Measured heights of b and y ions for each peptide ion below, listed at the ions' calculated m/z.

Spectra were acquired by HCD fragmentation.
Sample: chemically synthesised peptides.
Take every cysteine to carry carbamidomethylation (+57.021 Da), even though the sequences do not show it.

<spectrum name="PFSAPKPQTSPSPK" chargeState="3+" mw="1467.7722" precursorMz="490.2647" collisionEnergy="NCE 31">
<Mz>147.113 214.629 244.166 245.128 258.145 331.198 332.160 403.198 421.224 428.250 515.282 521.272 533.798 569.317 612.833 616.330 628.345 686.367 744.389 841.441 969.536 1041.536 1066.589</Mz>
<i>0.57 0.04 0.69 0.70 0.39 0.07 0.16 0.07 0.53 0.81 0.18 0.01 0.42 0.32 0.62 0.18 0.06 0.82 0.15 1.00 0.14 0.02 0.21</i>
<assignment>"y1" "y4²⁺" "y2" "b2" "y5²⁺" "y3" "b3" "b4" "y8²⁺" "y4" "y5" "b10²⁺" "y10²⁺" "y11²⁺" "y12²⁺" "y6" "b6" "y13²⁺" "y7" "y8" "y9" "b10" "y10"</assignment>
</spectrum>

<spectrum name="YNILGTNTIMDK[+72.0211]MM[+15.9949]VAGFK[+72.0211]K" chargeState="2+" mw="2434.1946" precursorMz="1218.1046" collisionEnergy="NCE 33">
<Mz>147.113 278.114 347.229 391.198 494.297 504.282 551.319 561.303 622.356 721.424 868.460 999.500 1199.616 1236.593 1314.643 1445.684 1558.768 1659.815 1773.858</Mz>
<i>0.02 1.00 0.17 0.26 0.05 0.02 0.21 0.01 0.21 0.10 0.06 0.05 0.05 0.01 0.05 0.09 0.02 0.02 0.01</i>
<assignment>"y1" "b2" "y2" "b3" "y3" "b4" "y4" "b5" "y5" "y6" "y7" "y8" "y9" "b11" "y10" "y11" "y12" "y13" "y14"</assignment>
</spectrum>

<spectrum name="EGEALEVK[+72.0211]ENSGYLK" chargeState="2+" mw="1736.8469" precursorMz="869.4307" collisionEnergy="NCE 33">
<Mz>147.113 187.071 260.197 316.114 387.151 500.235 529.256 555.295 586.278 629.278 681.357 728.346 1057.505</Mz>
<i>0.44 1.00 0.04 0.66 0.46 0.25 0.12 0.19 0.14 0.07 0.09 0.32 0.29</i>
<assignment>"y1" "b2" "y2" "b3" "b4" "b5" "b9²⁺" "y9²⁺" "b10²⁺" "b6" "y6" "b7" "b9"</assignment>
</spectrum>